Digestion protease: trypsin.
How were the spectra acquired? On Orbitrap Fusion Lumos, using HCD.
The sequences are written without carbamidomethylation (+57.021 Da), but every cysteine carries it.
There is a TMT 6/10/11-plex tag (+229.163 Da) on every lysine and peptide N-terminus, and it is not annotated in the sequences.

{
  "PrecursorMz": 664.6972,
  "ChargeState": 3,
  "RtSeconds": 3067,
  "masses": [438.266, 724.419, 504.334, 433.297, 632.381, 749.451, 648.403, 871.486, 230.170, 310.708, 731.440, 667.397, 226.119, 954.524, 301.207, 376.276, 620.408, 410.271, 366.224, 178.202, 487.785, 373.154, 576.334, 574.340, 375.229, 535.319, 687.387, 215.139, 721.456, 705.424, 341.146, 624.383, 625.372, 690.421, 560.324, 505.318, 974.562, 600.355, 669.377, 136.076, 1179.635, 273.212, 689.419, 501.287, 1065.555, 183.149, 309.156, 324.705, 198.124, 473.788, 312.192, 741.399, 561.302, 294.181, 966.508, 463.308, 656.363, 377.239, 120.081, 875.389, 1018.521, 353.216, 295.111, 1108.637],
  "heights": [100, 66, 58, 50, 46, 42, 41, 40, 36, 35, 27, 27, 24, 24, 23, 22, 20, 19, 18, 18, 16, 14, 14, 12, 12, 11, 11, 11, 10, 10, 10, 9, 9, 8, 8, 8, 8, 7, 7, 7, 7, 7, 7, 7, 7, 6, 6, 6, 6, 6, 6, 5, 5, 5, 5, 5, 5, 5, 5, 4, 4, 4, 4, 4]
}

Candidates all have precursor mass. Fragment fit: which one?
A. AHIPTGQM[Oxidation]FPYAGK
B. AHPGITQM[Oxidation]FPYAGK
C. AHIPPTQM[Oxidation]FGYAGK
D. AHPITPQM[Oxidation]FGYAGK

AHPITPQM[Oxidation]FGYAGK, option D.

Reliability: almost certain
Explained peaks: 120.081 is imm F | 136.076 is imm Y | 198.124 is int PQ-CO | 215.139 is int IT | 226.119 is int PQ | 230.170 is cleaved tag | 273.212 is a_1 | 294.181 is int PIT-H2O | 295.111 is int M[Oxidation]F | 301.207 is b_1 | 312.192 is int PIT | 324.705 is b_4^2 | 366.224 is b_5-H2O^2 | 373.154 is int PQM[Oxidation] | 375.229 is b_5^2 | 376.276 is y_1 | 410.271 is a_2 | 433.297 is y_2 | 438.266 is b_2 | 487.785 is b_7^2 | 504.334 is y_3 | 535.319 is b_3 | 561.302 is b_8^2 | 620.408 is a_4 | 648.403 is b_4 | 667.397 is y_4 | 721.456 is a_5 | 724.419 is y_5 | 731.440 is b_5-H2O | 749.451 is b_5 | 871.486 is y_6 | 954.524 is y_7-CH4SO | 974.562 is b_7 | 1018.521 is y_7 | 1179.635 is y_9-CH4SO